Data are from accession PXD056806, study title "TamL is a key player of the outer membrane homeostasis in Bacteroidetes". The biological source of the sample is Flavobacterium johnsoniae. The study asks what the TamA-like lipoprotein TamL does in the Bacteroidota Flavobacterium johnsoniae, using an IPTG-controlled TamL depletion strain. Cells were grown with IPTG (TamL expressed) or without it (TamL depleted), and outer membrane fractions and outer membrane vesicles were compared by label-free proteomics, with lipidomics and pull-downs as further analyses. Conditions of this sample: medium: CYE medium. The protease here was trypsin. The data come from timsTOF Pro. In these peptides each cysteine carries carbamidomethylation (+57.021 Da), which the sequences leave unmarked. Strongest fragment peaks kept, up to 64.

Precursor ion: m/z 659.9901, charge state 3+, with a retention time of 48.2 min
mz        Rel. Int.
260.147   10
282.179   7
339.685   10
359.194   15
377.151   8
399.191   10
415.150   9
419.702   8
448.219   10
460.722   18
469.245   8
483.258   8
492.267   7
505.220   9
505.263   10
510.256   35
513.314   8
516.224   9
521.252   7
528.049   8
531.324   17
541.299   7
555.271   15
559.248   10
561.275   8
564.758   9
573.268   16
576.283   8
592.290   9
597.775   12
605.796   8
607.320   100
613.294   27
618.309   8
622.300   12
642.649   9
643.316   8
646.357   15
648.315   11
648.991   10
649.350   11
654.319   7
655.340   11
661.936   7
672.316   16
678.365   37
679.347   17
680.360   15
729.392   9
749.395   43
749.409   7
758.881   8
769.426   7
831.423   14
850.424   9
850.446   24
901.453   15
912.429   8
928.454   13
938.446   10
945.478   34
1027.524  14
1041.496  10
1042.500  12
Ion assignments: y5 (607.320), y7 (749.395), y6 (678.365), b5 (613.294), y8 (850.446), y9-NH3++ (460.722), b9 iso1 (1042.500), b4-H2O (448.219), b9 (1041.496), y6++ (339.685), b10++ (564.758), y9++ (469.245), b8 (912.429), precursor-NH3+++ (654.319), b9++ (521.252)
ID: SKSYFIADESTAAGQQFK
Certainty: strong
Mods: none; Elemental formula: C88H132N22O30; Precursor error: +0.3 ppm; Cleavages seen: 7 of 17; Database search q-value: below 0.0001; Taxon: Flavobacterium johnsoniae